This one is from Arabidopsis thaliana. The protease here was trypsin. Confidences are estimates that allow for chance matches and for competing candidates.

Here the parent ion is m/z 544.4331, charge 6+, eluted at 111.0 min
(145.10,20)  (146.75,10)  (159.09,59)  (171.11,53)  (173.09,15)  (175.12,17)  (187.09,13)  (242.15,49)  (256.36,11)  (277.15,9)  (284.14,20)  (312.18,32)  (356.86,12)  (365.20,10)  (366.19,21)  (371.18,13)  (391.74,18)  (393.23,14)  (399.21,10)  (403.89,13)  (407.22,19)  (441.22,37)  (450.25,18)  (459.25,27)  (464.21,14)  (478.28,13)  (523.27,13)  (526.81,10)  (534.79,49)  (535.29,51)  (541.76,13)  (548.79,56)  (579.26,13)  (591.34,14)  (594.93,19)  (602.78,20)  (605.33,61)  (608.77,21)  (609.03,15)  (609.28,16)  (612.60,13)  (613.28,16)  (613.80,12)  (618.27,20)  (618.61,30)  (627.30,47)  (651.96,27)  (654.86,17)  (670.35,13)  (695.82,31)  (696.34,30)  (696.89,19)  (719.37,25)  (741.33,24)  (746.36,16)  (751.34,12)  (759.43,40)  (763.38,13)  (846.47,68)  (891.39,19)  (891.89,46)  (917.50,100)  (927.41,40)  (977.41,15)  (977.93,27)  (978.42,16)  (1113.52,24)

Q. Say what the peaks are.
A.
ion	m/z
y1 +R	175.12
y2 +H	312.18
y3 +E	441.22
y4 +W	627.30
y5 +N	741.33
y5++	371.18
y6 +W	927.41
y6++	464.21
y8 +SV	1113.52
y14++	891.39
y15+++ +A	618.27
y16++ +T	977.41
y16+++	651.96
b2 +IQ	242.15
b4 +VH	478.28
b7++ +PTH	407.22
b9++ +PW	548.79
b9+++	366.19
b10++ +L	605.33
b10+++	403.89
b11++ +V	654.86
y4-H2O	609.28
b12-NH3++	696.89
internal-TA-CO	145.10
internal-TA	173.09
internal-PW	284.14
Imm-W	159.09
y15+++ M+1	618.61

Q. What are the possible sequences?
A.
  IQVHPTHPWLVTADDSDHVSVWNWEHR, probability 99%

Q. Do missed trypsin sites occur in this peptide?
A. No missed cleavages.